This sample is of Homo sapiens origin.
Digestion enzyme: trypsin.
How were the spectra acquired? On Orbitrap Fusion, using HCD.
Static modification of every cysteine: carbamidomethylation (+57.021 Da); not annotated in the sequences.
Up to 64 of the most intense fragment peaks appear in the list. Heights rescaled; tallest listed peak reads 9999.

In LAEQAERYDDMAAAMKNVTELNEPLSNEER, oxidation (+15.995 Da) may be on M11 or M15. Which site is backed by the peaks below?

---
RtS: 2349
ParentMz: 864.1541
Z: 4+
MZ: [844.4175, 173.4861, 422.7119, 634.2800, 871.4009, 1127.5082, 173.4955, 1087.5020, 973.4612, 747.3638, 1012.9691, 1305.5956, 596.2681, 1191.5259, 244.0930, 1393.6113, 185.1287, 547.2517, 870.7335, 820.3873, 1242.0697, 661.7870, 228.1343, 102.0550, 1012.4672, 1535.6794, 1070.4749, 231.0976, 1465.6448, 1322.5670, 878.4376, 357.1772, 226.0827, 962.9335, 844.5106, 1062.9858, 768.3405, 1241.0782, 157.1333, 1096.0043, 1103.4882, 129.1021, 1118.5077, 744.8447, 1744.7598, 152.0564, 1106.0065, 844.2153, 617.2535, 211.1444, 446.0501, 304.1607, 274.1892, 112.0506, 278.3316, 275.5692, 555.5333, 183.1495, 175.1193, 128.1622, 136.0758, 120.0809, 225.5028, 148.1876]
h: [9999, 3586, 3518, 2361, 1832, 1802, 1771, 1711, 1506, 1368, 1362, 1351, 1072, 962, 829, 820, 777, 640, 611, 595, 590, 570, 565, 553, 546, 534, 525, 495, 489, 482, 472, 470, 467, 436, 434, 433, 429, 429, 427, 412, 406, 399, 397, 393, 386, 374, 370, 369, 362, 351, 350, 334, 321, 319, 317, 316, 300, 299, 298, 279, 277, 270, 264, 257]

The signal assigned to b11^2+ at 661.7870, b12 at 1393.6113 and b14 at 1535.6794 is compatible with M15 and not with M11. site: M15 | peptide: LAEQAERYDDMAAAM(+15.99)KNVTELNEPLSNEER.

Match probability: 0.99
Fragment assignments: 175.1193 (y1), 304.1607 (y2), 547.2517 (y4), 634.2800 (y5), 747.3638 (y6), 844.4175 (y7), 422.7119 (y7^2+), 973.4612 (y8), 1087.5020 (y9), 185.1287 (b2), 1191.5259 (b10), 596.2681 (b10^2+), 1322.5670 (b11), 661.7870 (b11^2+), 1393.6113 (b12), 1535.6794 (b14), 768.3405 (b14^2+), 962.9335 (b17^2+), 1012.4672 (b18^2+), 1062.9858 (b19^2+), 1127.5082 (b20^2+), 1241.0782 (b22^2+), 1305.5956 (b23^2+), 870.7335 (b23^3+), 617.2535 (y5-NH3), 1070.4749 (y9-NH3), 1118.5077 (b20-H2O^2+), 157.1333 (a2), 183.1495 (int. PL-CO), 211.1444 (int. PL), 226.0827 (int. NE-H2O), 228.1343 (int. LN), 231.0976 (int. TE), 244.0930 (int. NE), 357.1772 (int. ELN), 102.0550 (Imm-E), 136.0758 (Imm-Y)